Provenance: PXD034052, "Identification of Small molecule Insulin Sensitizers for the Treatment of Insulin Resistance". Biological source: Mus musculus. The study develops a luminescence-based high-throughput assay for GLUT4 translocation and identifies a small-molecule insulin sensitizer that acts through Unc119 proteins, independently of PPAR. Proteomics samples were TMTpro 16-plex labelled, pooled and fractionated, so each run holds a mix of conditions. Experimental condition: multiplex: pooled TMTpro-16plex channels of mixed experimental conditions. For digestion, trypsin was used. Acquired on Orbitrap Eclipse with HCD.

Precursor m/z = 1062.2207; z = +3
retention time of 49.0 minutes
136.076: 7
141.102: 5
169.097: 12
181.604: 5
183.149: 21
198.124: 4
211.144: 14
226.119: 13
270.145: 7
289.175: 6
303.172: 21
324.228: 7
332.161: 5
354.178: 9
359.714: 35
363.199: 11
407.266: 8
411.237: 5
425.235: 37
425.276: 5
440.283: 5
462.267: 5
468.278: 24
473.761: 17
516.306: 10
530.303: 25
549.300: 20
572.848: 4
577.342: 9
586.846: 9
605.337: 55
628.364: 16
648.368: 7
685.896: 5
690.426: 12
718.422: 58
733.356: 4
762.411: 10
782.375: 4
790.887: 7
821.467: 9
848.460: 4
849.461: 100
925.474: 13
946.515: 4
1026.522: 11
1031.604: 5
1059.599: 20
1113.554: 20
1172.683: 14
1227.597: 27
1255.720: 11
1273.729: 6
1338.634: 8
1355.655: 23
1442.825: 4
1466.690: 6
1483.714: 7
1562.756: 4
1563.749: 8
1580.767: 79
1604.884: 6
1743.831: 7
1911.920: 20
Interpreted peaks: 363.199: y3 +STR, 462.267: y4 +V, 549.300: y5 +S, 648.368: y6 +V, 762.411: y7 +N, 925.474: y8 +Y, 1026.522: y9 +T, 1113.554: y10 +S, 1227.597: y11 +N, 1355.655: y12 +Q, 1483.714: y13 +Q, 1580.767: y14 +P, 790.887: y14²⁺, 1743.831: y15 +Y, 1911.920: y17 +PA, 468.278: b1 +(tmtpro)-Y, 605.337: b2 +H, 303.172: b2²⁺, 718.422: b3 +L, 359.714: b3²⁺, 849.461: b4 +M, 425.235: b4²⁺, 946.515: b5 +P, 473.761: b5²⁺, 1059.599: b6 +I, 530.303: b6²⁺, 1172.683: b7 +I, 586.846: b7²⁺, 1273.729: b8 +T, 685.896: b9²⁺ +P, 1604.884: b11 +AY, 1338.634: y12-NH3, 1466.690: y13-NH3, 733.356: y13-H2O²⁺, 1562.756: y14-H2O, 1563.749: y14-NH3, 782.375: y14-NH3²⁺, 1255.720: b8-H2O, 628.364: b8-H2O²⁺, 440.283: a1, 577.342: a2, 690.426: a3, 821.467: a4, 1031.604: a6, 141.102: int(PA-CO), 169.097: int(PA), 183.149: int(PI-CO), 198.124: int(PQ-CO), 211.144: int(PI), 226.119: int(PQ), 270.145: int(TPA), 324.228: int(PII), 332.161: int(PAY), 354.178: int(PQQ), 425.276: int(PIIT), 136.076: immonium Y
Ranked matches:
1. (tmtpro)-YHLMPIITPAYPQQNSTYNVSVSTR - secure
Modifications: a TMTpro tag on the N-terminus
Calculated mass: 3183.6348 Da
Precursor mass error: +1.7 ppm
Explained intensity: 95%
Cleavages seen: 22 of 24
Measured neutral mass: 3183.640 Da
Stretches of unproven order: S23-R25